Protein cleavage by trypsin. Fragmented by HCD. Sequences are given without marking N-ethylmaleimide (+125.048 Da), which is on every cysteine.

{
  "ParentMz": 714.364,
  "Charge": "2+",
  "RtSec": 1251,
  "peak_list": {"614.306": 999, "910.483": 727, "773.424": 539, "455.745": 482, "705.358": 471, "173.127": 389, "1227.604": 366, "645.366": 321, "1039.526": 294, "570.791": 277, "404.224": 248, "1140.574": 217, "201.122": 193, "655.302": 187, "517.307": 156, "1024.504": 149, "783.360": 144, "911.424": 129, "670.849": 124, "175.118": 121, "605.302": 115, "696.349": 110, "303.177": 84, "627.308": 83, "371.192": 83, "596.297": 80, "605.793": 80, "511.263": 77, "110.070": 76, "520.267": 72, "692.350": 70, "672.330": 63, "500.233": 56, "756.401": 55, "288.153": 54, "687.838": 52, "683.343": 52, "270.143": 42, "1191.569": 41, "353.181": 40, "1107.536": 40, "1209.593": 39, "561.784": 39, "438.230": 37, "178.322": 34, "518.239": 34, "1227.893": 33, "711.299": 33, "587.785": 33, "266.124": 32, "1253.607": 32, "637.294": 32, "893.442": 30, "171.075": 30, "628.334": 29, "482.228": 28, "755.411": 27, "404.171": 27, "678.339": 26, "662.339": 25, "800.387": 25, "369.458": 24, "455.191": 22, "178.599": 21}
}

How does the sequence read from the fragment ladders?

Precursor (2+) at m/z 714.364: neutral mass 1426.713 Da.

With water plus a proton (19.018) as the starting point, the y ladder from the C-terminus reads:
y1 175.118: +156.100 = R
y2 303.177: +128.059 = Q
y3 404.224: +101.047 = T
y4 517.307: +113.083 = L/I
y5 645.366: +128.059 = Q
y6 773.424: +128.058 = Q
y7 910.483: +137.059 = H
y8 1039.526: +129.043 = E
y9 1140.574: +101.048 = T
y10 1227.604: +87.030 = S
Interval from the last y ion to the full peptide (MH+): 200.12 = a gap (could be L/I + S, or T + V, in either order)

b series, N-terminal residue first, counted from a proton (1.007):
b2 201.122: +200.115 = a gap (could be L/I + S, or T + V, in either order)
b3 288.153: +87.031 = S
b5 518.239: +230.086 = a gap (could be E + T, in either order)
b6 655.302: +137.063 = H
b7 783.360: +128.058 = Q
b8 911.424: +128.064 = Q
b9 1024.504: +113.080 = L/I
b11 1253.607: +229.103 = a gap (could be Q + T, in either order)
Step from the last b ion to MH+ less water: 156.10 = R

Putting the steps together: {200.115}STEHQQLTQR. This is not a full sequence. Mass does not tell L from I, so L stands for either.

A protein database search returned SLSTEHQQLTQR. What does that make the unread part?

200.115 Da is SL, whose residues add up to 200.116.
Calculated mass 1426.716 Da; observed 1426.713 Da.

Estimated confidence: near certain
Fragment annotation:
| m/z | ion |
|---|---|
| 614.306 | y10^2 |
| 910.483 | y7 |
| 773.424 | y6 |
| 455.745 | y7^2 |
| 705.358 | prec-H2O^2 |
| 173.127 | a2 |
| 1227.604 | y10 |
| 645.366 | y5 |
| 1039.526 | y8 |
| 570.791 | y9^2 |
| 404.224 | y3 |
| 1140.574 | y9 |
| 201.122 | b2 |
| 655.302 | b6 |
| 517.307 | y4 |
| 1024.504 | b9 |
| 783.360 | b7 |
| 911.424 | b8 |
| 670.849 | y11^2 |
| 175.118 | y1 |
| 605.302 | y10-H2O^2 |
| 303.177 | y2 |
| 627.308 | b11^2 |
| 371.192 | b4-H2O |
| 605.793 | y10-NH3^2 |
| 511.263 | y8-H2O^2 |
| 110.070 | Imm-H |
| 520.267 | y8^2 |
| 500.233 | b5-H2O |
| 756.401 | y6-NH3 |
| 288.153 | b3 |
| 270.143 | b3-H2O |
| 1107.536 | b10-H2O |
| 1209.593 | y10-H2O |
| 561.784 | y9-H2O^2 |
| 518.239 | b5 |
| 266.124 | int. HQ |
| 1253.607 | b11 |
| 637.294 | b6-H2O |
| 628.334 | y5-NH3 |
| 755.411 | y6-H2O |
| 662.339 | y11-NH3^2 |
| 455.191 | int. STEH |